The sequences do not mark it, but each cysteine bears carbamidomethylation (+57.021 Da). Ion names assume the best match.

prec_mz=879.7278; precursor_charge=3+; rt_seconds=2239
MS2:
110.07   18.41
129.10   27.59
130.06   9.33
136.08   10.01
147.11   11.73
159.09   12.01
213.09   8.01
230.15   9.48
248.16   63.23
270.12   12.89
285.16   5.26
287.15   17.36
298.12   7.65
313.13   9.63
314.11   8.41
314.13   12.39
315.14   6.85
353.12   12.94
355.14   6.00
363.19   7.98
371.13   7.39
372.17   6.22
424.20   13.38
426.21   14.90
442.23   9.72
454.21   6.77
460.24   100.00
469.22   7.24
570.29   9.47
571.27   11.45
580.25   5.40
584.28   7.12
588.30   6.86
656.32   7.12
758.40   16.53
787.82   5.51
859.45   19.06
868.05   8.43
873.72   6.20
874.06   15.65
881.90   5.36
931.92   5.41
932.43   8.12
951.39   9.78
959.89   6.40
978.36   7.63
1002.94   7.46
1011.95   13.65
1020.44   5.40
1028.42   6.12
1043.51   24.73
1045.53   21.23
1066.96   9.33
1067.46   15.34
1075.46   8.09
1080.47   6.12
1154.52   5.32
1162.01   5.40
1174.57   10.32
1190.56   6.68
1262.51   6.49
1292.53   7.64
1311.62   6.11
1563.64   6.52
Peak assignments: no assignments
Putative IDs: unknown

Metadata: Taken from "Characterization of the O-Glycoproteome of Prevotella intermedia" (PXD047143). Organism of origin: Prevotella intermedia ATCC 25611 = DSM 20706. Experimental condition: strain: ATCC 25611. The digesting enzyme was trypsin. Acquired on Orbitrap Fusion Lumos.